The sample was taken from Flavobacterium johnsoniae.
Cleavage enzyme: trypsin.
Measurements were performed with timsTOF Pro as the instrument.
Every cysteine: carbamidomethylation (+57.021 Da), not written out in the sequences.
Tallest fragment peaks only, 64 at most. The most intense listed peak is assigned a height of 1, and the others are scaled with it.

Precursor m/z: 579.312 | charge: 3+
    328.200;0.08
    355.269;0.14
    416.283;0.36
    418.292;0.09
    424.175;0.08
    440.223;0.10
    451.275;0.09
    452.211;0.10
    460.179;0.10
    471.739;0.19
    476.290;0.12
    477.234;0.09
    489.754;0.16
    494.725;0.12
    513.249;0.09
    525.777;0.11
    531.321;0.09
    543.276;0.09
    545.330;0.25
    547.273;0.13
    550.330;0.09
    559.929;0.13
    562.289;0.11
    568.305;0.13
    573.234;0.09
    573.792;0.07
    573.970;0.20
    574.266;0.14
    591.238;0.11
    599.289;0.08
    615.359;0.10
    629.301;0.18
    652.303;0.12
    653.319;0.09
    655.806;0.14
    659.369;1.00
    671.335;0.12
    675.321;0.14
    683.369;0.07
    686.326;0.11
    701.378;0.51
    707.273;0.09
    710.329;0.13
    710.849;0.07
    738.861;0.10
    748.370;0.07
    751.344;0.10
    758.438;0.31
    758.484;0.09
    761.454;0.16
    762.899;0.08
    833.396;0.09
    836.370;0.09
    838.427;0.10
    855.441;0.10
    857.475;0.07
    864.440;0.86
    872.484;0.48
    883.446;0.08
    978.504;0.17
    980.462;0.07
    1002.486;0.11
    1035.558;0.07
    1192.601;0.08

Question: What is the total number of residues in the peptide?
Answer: Its length is 16 residues.

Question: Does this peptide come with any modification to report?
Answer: No, none to report.

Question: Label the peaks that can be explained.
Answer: y4 (416.283) | y5 (545.330) | y6 (659.369) | y7 (758.438) | y8 (872.484) | y9 (1035.558) | b3 (355.269) | b7 (701.378) | b8 (864.440) | b9 (978.504) | b9²⁺ (489.754) | b14²⁺ (738.861) | y8-NH3 (855.441) | b7-H2O (683.369) | b12-NH3²⁺ (652.303)

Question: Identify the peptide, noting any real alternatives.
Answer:
1. KLLDSGSYNVNEVGLK: confident

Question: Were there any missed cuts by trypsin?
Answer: Uncut after K1; total 1.

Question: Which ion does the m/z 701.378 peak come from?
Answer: It is b7 at m/z 701.378: the first 7 residues (KLLDSGS), charge 1+.

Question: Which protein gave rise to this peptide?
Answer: Transcriptional regulator, AraC family (SAMN05444388_108118, A0A1M5REC4), residues 244 to 259; the same sequence is also encoded elsewhere (other genes: 1).